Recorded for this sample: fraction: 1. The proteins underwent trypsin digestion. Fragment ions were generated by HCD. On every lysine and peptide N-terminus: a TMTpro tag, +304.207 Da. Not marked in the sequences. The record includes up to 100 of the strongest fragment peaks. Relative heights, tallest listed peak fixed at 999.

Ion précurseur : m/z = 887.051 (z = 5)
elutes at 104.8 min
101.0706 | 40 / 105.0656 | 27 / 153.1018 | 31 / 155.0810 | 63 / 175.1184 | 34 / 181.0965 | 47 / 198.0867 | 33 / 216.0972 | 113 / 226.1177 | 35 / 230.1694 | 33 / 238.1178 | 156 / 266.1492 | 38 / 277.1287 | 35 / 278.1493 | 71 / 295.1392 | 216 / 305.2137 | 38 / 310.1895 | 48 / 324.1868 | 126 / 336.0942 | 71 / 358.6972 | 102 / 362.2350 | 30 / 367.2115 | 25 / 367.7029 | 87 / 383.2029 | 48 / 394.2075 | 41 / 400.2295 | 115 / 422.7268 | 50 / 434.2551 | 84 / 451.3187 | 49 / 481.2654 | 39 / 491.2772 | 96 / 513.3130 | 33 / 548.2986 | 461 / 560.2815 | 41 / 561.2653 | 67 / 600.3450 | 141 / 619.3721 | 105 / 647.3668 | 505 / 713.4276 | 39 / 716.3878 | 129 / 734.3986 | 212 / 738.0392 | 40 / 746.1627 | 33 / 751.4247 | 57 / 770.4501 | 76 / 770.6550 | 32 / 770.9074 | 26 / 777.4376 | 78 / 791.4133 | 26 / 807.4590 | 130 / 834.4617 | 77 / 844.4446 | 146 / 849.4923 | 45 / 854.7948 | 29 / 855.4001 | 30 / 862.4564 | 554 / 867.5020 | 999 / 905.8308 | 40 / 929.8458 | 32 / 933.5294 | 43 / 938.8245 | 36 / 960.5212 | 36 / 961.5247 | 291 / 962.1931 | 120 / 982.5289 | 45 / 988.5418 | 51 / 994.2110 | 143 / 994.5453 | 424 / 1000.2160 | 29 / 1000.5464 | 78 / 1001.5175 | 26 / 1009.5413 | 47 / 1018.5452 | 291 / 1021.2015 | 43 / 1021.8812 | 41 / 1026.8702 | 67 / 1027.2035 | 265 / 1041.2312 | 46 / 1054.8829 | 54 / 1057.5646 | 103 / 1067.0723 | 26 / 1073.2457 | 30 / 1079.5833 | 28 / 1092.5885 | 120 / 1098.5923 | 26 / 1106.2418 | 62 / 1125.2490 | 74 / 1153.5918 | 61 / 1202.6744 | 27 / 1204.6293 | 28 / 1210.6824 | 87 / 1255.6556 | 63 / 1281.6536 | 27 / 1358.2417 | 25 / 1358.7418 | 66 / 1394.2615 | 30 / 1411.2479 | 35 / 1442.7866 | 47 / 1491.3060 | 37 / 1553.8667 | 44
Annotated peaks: 175.12 -> y1; 400.23 -> y3; 513.31 -> y4; 600.35 -> y5; 713.43 -> y6; 770.45 -> y7; 867.50 -> y8; 434.26 -> y8 2+; 982.53 -> y9; 1153.59 -> y11; 1281.65 -> y12; 1210.68 -> y20 2+; 807.46 -> y20 3+; 1026.87 -> y26 3+; 362.24 -> b1; 491.28 -> b2; 548.30 -> b3; 647.37 -> b4; 734.40 -> b5; 862.46 -> b6; 961.52 -> b7; 1018.55 -> b8; 383.20 -> y3-NH3; 849.49 -> y8-H2O; 1358.24 -> y23-H3PO4 2+; 716.39 -> b5-H2O; 844.44 -> b6-H2O; 1001.52 -> b8-NH3; 1255.66 -> b11-H3PO4; 619.37 -> a4; 834.46 -> a6; 933.53 -> a7; 155.08 -> internal-GP; 198.09 -> internal-SQ-H2O; 216.10 -> internal-SQ; 226.12 -> internal-PQ; 266.15 -> internal-PPA; 336.09 -> internal-PGT[Phospho]; 101.07 -> imm. Q; 305.21 -> tag ion; 1358.74 -> y23-H3PO4 2+ isotope
Candidate: GEGVSQVGPGT[Phospho]PPAPES[Phospho]PRKPISGVQGNDPGISLPQR
Probability: 85%
Other possibilities: GEGVSQVGPGT[Phospho]PPAPESPRKPIS[Phospho]GVQGNDPGISLPQR (5%)
Too few site-determining ions to place the modification firmly.
Bond coverage: 20 of 36; Residues whose order the peaks leave open: P9-T11, P12-S17, P18-V25, G27-N28, P35-Q36